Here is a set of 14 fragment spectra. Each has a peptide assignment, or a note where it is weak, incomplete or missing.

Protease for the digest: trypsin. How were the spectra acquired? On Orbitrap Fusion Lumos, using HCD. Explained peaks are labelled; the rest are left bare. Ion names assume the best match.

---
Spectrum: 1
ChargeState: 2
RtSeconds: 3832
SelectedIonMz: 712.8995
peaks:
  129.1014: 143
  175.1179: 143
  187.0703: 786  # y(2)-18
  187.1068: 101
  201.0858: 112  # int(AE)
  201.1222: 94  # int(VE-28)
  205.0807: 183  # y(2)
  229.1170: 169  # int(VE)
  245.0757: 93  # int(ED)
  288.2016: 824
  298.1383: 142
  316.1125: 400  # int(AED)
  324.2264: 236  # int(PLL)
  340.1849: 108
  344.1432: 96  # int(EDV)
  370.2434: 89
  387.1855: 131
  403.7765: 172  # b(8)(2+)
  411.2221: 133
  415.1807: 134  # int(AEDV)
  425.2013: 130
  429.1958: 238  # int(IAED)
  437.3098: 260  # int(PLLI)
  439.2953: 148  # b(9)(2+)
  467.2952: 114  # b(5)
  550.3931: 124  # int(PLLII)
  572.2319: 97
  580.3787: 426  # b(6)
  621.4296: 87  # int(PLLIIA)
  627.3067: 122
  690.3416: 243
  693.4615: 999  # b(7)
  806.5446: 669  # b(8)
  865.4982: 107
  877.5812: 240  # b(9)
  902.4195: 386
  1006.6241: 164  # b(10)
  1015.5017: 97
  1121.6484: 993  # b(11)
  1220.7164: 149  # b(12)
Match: AGKPLLIIAEDVEG
Confidence: high
Other candidates: -
Modifications: none
Calculated mass: 1423.7922 Da
Intensity explained: 70%
Neutral mass: 1423.784 Da

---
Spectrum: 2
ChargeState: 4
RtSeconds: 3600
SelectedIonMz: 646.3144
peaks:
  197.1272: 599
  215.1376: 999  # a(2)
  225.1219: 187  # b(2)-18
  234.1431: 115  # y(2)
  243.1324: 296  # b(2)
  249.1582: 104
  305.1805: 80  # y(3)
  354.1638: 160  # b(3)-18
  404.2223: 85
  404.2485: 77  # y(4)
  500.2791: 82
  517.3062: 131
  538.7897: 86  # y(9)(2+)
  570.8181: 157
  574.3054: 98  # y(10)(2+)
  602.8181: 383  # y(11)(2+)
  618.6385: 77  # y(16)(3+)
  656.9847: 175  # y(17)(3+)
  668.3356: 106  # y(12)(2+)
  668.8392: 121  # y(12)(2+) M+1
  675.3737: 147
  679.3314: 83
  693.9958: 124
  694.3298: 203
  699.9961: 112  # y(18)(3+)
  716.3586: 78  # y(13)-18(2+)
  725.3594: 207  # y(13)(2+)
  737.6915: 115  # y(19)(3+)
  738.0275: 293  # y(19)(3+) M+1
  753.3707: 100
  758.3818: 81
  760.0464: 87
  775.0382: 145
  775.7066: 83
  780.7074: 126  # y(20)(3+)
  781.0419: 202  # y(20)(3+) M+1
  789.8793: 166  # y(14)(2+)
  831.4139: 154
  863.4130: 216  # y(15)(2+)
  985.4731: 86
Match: EIELEDKFENMGAQMVK(cam)EVASK
Confidence: low
Other candidates: EIELEDKFENMGAQM(cam)VKEVASK - very low; EIELEDKFENMGAQMVKE(cam)VASK - very low
The peaks do not settle the modification site.
Neutral mass: 2581.228 Da

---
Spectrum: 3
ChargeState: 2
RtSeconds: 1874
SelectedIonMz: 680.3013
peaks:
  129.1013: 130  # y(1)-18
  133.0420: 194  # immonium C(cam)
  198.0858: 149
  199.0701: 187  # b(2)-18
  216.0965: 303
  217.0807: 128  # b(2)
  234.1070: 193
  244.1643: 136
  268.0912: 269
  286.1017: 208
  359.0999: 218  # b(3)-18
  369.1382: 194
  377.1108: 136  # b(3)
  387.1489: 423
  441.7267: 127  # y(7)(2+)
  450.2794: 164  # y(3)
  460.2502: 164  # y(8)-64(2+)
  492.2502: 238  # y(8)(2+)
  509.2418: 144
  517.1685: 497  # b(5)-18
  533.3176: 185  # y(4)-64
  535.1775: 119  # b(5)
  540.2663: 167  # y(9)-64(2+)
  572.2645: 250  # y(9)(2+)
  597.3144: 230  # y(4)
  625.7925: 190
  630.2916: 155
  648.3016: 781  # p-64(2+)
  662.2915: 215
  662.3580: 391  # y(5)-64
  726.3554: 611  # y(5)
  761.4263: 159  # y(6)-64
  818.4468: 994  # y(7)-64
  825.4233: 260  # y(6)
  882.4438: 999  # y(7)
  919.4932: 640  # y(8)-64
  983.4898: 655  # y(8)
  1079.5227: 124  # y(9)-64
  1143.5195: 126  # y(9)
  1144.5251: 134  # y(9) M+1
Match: (fo)-STC(cam)TGVEM(ox)FRK
Confidence: medium
Other candidates: ST(fo)C(cam)TGVEM(ox)FRK - very low; S(fo)TC(cam)TGVEM(ox)FRK - very low
The peaks do not settle the modification site.
Neutral mass: 1358.588 Da

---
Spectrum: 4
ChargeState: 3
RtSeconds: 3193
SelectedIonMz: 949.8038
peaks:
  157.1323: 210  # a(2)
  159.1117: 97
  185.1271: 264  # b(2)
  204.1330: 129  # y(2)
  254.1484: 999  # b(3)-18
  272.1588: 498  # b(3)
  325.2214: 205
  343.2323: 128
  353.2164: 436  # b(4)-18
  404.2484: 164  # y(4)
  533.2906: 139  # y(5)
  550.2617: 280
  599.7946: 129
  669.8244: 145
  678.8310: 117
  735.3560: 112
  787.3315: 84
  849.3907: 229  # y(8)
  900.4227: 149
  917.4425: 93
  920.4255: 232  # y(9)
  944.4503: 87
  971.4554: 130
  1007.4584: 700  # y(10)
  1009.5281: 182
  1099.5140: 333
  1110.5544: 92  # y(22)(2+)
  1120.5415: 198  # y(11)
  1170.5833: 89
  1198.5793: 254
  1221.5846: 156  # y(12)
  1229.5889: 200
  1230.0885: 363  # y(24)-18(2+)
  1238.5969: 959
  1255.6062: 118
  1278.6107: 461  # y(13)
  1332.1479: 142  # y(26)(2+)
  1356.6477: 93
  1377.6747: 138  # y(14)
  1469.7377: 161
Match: ALSVPC(cam)SDSK(ac)AIAQVGTISANSDETVGK
Confidence: medium
Other candidates: -
Neutral mass: 2846.390 Da

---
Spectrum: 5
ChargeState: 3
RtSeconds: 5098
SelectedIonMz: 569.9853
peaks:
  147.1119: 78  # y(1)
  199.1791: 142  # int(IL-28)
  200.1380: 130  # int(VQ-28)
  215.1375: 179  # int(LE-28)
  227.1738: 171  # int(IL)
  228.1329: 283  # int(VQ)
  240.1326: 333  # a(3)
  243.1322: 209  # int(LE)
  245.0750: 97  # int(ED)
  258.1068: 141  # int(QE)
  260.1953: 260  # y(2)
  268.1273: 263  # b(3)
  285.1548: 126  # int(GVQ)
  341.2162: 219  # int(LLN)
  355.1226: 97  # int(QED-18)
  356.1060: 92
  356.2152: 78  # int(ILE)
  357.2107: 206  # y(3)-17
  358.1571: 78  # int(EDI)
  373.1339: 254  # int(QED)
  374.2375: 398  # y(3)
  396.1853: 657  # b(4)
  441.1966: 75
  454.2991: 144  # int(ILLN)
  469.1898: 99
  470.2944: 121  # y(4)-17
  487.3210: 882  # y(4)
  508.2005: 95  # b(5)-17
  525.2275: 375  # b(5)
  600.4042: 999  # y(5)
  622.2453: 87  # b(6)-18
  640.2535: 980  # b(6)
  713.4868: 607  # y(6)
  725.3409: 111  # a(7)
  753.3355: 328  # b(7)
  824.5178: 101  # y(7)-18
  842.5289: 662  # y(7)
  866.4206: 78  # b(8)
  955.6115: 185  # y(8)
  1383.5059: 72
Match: (pyro)-EGVQEDILEILLNLK
Confidence: medium
Other candidates: -
Neutral mass: 1706.934 Da

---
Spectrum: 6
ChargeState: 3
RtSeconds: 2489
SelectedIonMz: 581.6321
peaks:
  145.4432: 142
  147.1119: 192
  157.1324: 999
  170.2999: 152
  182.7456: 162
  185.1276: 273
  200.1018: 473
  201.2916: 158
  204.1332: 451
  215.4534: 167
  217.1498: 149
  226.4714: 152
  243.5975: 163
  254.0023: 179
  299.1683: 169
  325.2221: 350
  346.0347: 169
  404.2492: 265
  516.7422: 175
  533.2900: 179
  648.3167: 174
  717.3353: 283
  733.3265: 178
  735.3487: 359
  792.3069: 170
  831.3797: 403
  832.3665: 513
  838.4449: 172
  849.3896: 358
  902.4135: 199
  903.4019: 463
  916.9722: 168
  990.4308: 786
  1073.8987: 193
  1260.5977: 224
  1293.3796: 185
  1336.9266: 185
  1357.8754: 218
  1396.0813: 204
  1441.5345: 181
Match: unknown
Neutral mass: 1741.874 Da

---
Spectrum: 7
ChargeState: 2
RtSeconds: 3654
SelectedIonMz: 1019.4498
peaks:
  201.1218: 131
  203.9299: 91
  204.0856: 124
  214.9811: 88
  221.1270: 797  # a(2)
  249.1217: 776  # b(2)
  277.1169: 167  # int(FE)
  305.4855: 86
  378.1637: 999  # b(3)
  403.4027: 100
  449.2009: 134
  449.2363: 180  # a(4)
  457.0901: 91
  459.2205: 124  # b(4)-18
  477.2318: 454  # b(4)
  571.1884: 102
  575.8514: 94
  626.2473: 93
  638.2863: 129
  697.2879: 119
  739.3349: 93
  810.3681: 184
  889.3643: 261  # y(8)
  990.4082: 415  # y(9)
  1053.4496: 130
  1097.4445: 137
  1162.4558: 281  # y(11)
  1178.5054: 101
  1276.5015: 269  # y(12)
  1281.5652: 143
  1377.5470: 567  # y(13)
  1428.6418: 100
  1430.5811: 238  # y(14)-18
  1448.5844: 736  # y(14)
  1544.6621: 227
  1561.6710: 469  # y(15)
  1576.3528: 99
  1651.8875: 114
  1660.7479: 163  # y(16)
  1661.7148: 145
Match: TFEVLATNGDTHLGGEDFD
Confidence: high
Other candidates: -
Modifications: none
Calculated mass: 2036.8963 Da
Intensity explained: 71%
Neutral mass: 2036.885 Da

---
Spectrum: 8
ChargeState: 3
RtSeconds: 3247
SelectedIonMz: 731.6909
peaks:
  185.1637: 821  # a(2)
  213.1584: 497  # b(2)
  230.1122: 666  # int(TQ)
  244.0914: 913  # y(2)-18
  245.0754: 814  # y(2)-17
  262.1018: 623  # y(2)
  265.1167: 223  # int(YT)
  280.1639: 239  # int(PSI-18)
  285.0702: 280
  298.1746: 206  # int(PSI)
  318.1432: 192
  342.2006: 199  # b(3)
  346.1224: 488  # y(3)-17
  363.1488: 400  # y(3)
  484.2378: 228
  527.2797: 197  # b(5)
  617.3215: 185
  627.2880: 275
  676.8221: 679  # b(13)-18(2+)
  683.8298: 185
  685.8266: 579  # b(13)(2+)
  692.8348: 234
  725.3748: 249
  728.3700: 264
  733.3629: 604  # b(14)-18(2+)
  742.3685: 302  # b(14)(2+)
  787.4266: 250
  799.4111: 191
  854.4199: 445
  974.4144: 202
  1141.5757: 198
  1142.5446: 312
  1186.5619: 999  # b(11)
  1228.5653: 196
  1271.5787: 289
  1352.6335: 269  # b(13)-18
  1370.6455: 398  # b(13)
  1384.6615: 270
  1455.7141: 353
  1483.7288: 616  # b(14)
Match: VLENAEGDRTTPSIIAYTQD
Confidence: fairly high
Other candidates: -
Modifications: none
Calculated mass: 2192.0597 Da
Intensity explained: 69%
Neutral mass: 2192.051 Da

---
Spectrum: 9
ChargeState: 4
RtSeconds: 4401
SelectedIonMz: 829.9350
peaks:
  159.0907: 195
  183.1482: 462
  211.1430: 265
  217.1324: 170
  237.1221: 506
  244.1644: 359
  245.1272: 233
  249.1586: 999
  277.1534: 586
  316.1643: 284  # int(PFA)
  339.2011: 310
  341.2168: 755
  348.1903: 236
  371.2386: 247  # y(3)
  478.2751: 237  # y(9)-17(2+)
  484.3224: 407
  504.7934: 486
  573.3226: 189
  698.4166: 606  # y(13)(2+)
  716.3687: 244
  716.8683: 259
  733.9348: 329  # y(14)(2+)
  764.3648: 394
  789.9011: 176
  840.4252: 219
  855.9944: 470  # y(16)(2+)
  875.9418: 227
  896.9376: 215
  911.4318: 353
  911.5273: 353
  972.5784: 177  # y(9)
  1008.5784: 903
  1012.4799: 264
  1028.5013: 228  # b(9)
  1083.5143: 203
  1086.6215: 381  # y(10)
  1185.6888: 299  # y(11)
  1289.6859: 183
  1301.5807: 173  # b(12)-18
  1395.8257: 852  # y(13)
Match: N(deam)FVLSHTDLM(ox)GSVSTPFAPIVNTATSLKPVR
Confidence: low
Other candidates: NFVLSHTDLM(ox)GSVSTPFAPIVNTATSLKPVR picked at isotope +1 - very low
Deamidation and a 13C precursor both add about 1 Da.
Neutral mass: 3315.711 Da

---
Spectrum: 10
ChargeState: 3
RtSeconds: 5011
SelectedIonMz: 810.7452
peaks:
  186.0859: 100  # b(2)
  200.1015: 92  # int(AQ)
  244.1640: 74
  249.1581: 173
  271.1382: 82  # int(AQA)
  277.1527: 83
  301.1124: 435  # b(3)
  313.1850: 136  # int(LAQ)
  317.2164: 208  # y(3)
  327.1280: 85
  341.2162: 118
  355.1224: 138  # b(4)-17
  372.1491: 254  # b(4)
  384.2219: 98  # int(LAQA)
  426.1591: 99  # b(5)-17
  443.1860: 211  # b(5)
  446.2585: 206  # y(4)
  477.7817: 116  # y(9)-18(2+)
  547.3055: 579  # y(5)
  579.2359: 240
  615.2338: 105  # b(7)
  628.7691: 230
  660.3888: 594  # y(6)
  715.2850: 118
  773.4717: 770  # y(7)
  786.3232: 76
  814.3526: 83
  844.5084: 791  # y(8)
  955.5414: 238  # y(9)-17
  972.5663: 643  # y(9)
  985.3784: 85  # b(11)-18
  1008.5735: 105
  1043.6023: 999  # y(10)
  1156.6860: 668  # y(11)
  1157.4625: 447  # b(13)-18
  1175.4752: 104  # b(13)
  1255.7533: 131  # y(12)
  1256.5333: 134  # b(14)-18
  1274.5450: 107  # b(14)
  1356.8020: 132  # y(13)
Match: ANDAAGDGT(fo)TTATVLAQAIITEGLK
Confidence: very low
Other candidates: ANDAAGDGTT(fo)TATVLAQAIITEGLK - very low; ANDAAGDGTTT(fo)ATVLAQAIITEGLK - very low
The peaks do not settle the modification site.
Neutral mass: 2429.214 Da

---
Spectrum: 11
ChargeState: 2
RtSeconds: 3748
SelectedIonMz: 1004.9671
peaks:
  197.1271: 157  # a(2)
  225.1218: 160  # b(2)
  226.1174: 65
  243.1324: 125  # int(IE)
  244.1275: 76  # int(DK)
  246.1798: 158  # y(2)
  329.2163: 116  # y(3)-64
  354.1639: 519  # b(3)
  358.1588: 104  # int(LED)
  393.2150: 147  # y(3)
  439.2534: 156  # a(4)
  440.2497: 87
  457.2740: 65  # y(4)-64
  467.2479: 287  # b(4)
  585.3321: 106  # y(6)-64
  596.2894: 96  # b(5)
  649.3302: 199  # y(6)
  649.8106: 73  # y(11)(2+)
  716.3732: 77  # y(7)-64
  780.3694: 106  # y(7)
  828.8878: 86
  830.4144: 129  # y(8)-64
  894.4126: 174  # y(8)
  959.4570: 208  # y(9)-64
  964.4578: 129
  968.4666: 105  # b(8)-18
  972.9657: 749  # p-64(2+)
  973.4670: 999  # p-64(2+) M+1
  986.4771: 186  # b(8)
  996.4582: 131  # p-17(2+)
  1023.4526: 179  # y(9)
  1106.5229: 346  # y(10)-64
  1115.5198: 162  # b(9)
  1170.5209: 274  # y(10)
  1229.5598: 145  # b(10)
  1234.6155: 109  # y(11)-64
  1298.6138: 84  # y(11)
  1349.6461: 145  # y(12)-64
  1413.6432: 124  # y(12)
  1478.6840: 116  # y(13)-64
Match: (pyro)-EIELEDKFENMGAQM(ox)VK
Confidence: medium
Other candidates: -
Neutral mass: 2007.920 Da

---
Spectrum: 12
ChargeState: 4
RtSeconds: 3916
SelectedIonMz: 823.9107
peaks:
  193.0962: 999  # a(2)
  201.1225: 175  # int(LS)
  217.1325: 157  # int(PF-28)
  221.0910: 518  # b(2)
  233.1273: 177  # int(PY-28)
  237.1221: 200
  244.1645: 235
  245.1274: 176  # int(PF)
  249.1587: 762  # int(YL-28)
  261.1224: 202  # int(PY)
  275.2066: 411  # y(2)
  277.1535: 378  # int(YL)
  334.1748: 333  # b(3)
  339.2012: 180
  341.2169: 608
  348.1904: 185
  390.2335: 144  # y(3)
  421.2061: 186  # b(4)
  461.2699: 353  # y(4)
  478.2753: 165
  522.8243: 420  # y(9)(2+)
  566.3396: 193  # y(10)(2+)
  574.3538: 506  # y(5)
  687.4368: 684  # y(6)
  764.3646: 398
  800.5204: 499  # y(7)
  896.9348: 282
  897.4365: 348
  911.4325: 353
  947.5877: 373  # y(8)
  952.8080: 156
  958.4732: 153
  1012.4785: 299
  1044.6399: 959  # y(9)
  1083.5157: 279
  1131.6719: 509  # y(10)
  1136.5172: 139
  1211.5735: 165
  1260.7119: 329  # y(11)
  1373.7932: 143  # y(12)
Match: GYLSPYFINKPETGAVELESPFILLADKK + an iron(III) ion in place of three protons (+52.911 Da) (site open)
Confidence: fairly high
Other candidates: -
Neutral mass: 3291.614 Da

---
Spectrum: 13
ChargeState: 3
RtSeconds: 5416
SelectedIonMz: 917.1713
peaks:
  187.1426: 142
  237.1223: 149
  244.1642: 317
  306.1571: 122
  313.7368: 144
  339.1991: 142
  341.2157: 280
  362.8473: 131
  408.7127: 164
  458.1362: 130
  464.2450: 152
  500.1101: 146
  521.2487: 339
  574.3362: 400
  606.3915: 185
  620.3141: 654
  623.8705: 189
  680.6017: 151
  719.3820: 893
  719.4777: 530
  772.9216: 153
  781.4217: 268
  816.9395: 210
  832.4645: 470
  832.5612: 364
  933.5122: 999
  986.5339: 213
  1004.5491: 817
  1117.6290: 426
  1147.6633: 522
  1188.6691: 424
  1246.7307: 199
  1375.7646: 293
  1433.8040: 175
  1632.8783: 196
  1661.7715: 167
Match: no reliable match
Neutral mass: 2748.492 Da

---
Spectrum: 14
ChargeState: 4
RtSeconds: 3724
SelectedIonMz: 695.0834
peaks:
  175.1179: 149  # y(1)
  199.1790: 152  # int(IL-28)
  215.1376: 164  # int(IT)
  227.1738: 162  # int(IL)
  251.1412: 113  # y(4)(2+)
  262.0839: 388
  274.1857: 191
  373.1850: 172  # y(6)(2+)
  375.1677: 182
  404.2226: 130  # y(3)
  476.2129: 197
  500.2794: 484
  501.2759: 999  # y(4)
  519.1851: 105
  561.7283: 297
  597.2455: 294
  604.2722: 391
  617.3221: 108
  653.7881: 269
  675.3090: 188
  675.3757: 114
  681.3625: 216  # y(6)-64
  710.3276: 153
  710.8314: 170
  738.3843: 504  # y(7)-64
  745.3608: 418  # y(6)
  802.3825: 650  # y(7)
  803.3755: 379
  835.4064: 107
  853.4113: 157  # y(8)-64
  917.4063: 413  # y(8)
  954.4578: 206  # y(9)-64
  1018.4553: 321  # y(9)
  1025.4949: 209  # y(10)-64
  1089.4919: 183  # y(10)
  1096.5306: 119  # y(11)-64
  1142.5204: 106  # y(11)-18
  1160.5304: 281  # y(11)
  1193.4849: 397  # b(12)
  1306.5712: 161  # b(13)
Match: NMITGAAQM(diox)DGAILVVAATDGPM(ox)PQTR
Confidence: very low
Other candidates: NM(diox)ITGAAQMDGAILVVAATDGPM(ox)PQTR - very low
The peaks do not settle the modification site.
Neutral mass: 2776.304 Da